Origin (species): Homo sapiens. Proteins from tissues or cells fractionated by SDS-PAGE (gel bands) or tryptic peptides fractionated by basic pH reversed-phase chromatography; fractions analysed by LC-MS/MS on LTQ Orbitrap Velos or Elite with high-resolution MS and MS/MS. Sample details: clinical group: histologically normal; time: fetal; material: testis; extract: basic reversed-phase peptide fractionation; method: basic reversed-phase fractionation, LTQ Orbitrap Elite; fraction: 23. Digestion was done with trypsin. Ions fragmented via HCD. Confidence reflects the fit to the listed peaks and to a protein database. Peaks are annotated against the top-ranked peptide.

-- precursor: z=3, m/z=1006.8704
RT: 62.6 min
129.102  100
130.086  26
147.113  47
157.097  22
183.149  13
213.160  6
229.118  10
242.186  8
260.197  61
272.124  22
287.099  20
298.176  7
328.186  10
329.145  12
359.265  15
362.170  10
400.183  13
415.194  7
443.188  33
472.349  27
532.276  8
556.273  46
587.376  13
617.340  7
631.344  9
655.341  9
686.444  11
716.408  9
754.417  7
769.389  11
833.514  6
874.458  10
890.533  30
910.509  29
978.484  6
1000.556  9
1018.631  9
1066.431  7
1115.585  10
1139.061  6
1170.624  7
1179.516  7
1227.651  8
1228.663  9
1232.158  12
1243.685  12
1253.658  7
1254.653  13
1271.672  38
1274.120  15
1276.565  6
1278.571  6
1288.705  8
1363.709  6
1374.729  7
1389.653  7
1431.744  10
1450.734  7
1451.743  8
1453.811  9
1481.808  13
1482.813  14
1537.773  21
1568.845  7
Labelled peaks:
* 129.102 = a1
* 130.086 = y1-NH3
* 147.113 = y1
* 157.097 = b1
* 213.160 = int. LV
* 229.118 = int. DL
* 242.186 = y2-H2O
* 260.197 = y2
* 272.124 = b2
* 287.099 = int. DGN
* 298.176 = int. PIS
* 328.186 = int. VDL
* 329.145 = b3
* 359.265 = y3
* 362.170 = int. PYT
* 400.183 = int. DGNL
* 415.194 = a4
* 443.188 = b4
* 472.349 = y4
* 556.273 = b5
* 587.376 = y5
* 655.341 = b6
* 686.444 = y6
* 769.389 = y14 2+
* 833.514 = y7
* 874.458 = y16 2+
* 890.533 = y8
* 910.509 = b8
* 1018.631 = y9
* 1170.624 = b10
* 1232.158 = y22 2+
* 1243.685 = a11
* 1253.658 = b11-H2O
* 1254.653 = b11-NH3
* 1271.672 = b11
* 1274.120 = b23 2+
* 1288.705 = y23 2+
* 1363.709 = y12
* 1431.744 = y26 2+
* 1450.734 = y13
* 1451.743 = y13 isotope
* 1453.811 = a13
* 1481.808 = b13
* 1482.813 = b13 isotope
* 1537.773 = y14
* 1568.845 = b14
Proposed peptide: [Carbamyl]-IDGNLVVRPYTPISSDDDKGFVDLVIK [firm, 99%]
Formula: C135H216N34O44 | Calculated monoisotopic mass: 3017.5710 Da | Matched intensity: 86% | Backbone bonds with an ion: 21 of 26 | Protein: NADH-cytochrome b5 reductase 3 (CYB5R3, P00387) | Observed mass: 3017.589 Da | Stretches of unproven order: V7-R8, P9-Y10, P12-I13